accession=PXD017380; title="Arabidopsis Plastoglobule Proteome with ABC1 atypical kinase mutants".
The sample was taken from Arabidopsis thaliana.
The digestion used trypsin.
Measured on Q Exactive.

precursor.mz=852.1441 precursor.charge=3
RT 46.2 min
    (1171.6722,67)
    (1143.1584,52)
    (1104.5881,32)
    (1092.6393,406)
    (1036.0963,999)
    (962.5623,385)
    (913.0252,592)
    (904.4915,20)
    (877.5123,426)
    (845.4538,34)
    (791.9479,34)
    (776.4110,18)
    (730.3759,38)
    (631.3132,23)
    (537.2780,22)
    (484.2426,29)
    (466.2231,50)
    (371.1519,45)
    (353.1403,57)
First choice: DPGTIFVAGATGQAGIRIAQTLLQR
ID confidence: 0.90
Alternative assignments: -
Monoisotopic mass: 2553.4027 Da; Error: +3.0 ppm; Explained intensity: 92%; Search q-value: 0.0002; Observed mass: 2553.410 Da; Stretches of unproven order: D1-P2, G9-R25
Explained peaks:
    (1171.6722,67) y23(2+)
    (1143.1584,52) y22(2+)
    (1104.5881,32) ?
    (1092.6393,406) y21(2+)
    (1036.0963,999) y20(2+)
    (962.5623,385) y19(2+)
    (913.0252,592) y18(2+)
    (904.4915,20) ?
    (877.5123,426) y17(2+)
    (845.4538,34) ?
    (791.9479,34) ?
    (776.4110,18) ?
    (730.3759,38) b7
    (631.3132,23) b6
    (537.2780,22) ?
    (484.2426,29) b5
    (466.2231,50) ?
    (371.1519,45) b4
    (353.1403,57) ?